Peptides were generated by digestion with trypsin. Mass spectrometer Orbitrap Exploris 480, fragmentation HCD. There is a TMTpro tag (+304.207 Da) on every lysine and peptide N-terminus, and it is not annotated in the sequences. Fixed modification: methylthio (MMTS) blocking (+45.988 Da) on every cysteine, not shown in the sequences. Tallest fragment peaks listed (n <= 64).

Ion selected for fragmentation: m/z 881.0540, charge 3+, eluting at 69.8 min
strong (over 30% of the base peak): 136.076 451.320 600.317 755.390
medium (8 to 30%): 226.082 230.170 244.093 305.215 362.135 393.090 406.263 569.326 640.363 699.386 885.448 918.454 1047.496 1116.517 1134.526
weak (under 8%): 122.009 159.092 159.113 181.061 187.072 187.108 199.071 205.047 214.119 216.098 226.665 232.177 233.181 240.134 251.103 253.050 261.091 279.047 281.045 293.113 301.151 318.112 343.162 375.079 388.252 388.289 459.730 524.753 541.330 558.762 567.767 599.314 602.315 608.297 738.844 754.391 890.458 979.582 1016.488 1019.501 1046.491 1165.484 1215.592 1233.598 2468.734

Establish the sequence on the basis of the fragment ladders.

Charge 3+ and m/z 881.0540 put the neutral mass of the precursor at 2640.140 Da.

Reading from the C-terminal end, the y series starts at water plus a proton (19.018):
y1 451.320: +432.302 = K(+304.21)
y2 600.317: +148.997 = C(+45.99)
y3 699.386: +99.069 = V
y(n) 885.448: +186.062 = perhaps W, or A + D, or E + G (order unknown)
y(n) 1016.488: +131.040 = M
y(n) 1165.484: +148.996 = C(+45.99)
Beyond the last y ion, up to the whole peptide (MH+): 1475.66 = an unread stretch

b series, read from the N-terminus, beginning at a proton (1.007):
b1 406.263: +405.256 = T with the terminal +304.21
b2 569.326: +163.063 = Y
b3 640.363: +71.037 = A
b4 755.390: +115.027 = D
b5 918.454: +163.064 = Y
b6 1047.496: +129.042 = E
b7 1134.526: +87.030 = S
b8 1233.598: +99.072 = V

The complement of y 1165.484 lies 243.07 from b 1233.598: perhaps D + Q, or E + N (order unknown)

Sequence with mass gaps: TYADYESV[243.07]CM[186.062]VCK.

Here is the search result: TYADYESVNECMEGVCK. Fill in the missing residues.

The gap of 243.07 is NE, calculated 243.086.
The gap of 186.062 is EG, calculated 186.064.
The whole peptide comes to 2640.154 Da, against 2640.140 measured.

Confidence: secure, 99%
Fragment ions:
* 136.076 = Imm-Y
* 159.113 = internal SV-28
* 187.072 = internal AD
* 187.108 = internal SV
* 214.119 = internal VN
* 216.098 = internal NE-28
* 226.082 = internal NE-18
* 244.093 = internal NE
* 253.050 = internal CM-28
* 261.091 = internal ME
* 279.047 = internal EC
* 281.045 = internal CM
* 293.113 = internal YE
* 301.151 = internal SVN
* 305.215 = cleaved tag
* 318.112 = internal MEG
* 343.162 = internal VNE
* 375.079 = internal NEC-18
* 393.090 = internal NEC
* 406.263 = b_1
* 451.320 = y_1
* 541.330 = a_2
* 569.326 = b_2
* 600.317 = y_2
* 640.363 = b_3
* 699.386 = y_3
* 755.390 = b_4
* 885.448 = y_5
* 890.458 = a_5
* 918.454 = b_5
* 1016.488 = y_6
* 1019.501 = a_6
* 1047.496 = b_6
* 1116.517 = b_7-18
* 1134.526 = b_7
* 1165.484 = y_7
* 1215.592 = b_8-18
* 1233.598 = b_8